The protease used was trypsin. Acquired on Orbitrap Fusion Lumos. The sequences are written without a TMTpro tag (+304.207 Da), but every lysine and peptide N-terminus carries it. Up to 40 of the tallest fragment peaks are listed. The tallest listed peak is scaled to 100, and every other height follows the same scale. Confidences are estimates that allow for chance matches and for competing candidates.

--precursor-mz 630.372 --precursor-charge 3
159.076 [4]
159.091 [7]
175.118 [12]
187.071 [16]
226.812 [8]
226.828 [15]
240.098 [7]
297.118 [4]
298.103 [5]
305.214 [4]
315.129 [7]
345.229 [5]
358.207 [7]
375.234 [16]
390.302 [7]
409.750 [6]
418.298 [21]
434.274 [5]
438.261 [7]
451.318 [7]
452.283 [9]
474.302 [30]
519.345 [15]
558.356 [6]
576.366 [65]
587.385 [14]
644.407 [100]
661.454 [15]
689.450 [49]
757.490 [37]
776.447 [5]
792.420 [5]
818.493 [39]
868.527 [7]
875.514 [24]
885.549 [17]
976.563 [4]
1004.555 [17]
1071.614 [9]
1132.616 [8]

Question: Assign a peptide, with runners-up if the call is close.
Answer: LTGLEGEQLGIVSLR (very strong, 99%)

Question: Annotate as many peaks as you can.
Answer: y1 175.118 | y3 375.234 | y4 474.302 | y5 587.385 | y6 644.407 | y7 757.490 | y8 885.549 | y10 1071.614 | b1 418.298 | b2 519.345 | b3 576.366 | b4 689.450 | b5 818.493 | b6 875.514 | b7 1004.555 | b8 1132.616 | y3-NH3 358.207 | y8-NH3 868.527 | y8-H2O++ 434.274 | b3-H2O 558.356 | a1 390.302 | a4 661.454 | a7 976.563 | int(TG) 159.076 | int(EG) 187.071 | int(GEQ-H2O) 297.118 | int(GEQ) 315.129 | intact tag 305.214

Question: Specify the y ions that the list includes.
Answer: y1, y3, y4, y5, y6, y7, y8 and y10.

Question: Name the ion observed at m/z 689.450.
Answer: The peak at m/z 689.450 is the ion b4, which here means the first 4 residues (LTGL), charge 1+.